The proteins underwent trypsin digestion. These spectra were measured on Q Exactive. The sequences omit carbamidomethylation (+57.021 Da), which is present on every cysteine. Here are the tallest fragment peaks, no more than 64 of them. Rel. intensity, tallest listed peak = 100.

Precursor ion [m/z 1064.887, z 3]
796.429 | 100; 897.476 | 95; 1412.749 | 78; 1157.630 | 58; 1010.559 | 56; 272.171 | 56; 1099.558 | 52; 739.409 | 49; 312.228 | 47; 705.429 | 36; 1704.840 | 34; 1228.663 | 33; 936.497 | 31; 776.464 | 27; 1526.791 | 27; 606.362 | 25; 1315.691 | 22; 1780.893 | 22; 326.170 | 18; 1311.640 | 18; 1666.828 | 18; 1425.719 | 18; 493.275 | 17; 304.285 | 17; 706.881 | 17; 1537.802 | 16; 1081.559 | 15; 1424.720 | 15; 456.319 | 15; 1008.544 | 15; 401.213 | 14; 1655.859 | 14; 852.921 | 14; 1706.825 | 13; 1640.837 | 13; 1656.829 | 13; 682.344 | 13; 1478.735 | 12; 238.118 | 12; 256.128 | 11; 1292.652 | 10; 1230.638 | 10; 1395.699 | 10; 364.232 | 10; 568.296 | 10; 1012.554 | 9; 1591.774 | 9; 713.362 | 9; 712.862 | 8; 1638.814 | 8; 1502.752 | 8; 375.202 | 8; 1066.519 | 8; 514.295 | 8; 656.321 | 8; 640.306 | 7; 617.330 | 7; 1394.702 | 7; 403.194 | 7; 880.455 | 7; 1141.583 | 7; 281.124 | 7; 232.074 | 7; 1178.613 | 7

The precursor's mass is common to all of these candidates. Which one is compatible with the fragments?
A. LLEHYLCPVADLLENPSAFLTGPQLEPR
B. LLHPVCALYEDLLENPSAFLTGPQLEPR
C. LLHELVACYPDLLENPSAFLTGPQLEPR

It's C: LLHELVACYPDLLENPSAFLTGPQLEPR. The b and y ion matches total 22 for A, 22 for B and 26 for C.

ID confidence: almost certain
Annotated peaks:
* 232.074 = int(AC)
* 238.118 = int(PSA-H2O)
* 256.128 = int(PSA)
* 272.171 = y2
* 326.170 = int(PDL)
* 364.232 = b3
* 401.213 = y3
* 403.194 = int(PSAF)
* 493.275 = b4
* 514.295 = y4
* 568.296 = int(PDLLE)
* 606.362 = b5
* 617.330 = int(PSAFLT)
* 656.321 = b11 2+
* 705.429 = b6
* 706.881 = y13 2+
* 712.862 = b12 2+
* 713.362 = b12 2+ 13C
* 739.409 = y6
* 776.464 = b7
* 796.429 = y7
* 880.455 = y8-NH3
* 897.476 = y8
* 936.497 = b8
* 1010.559 = y9
* 1099.558 = b9
* 1157.630 = y10
* 1228.663 = y11
* 1311.640 = b11
* 1315.691 = y12
* 1412.749 = y13
* 1424.720 = b12
* 1425.719 = b12 13C
* 1526.791 = y14
* 1537.802 = b13
* 1638.814 = y15-NH3
* 1780.893 = b15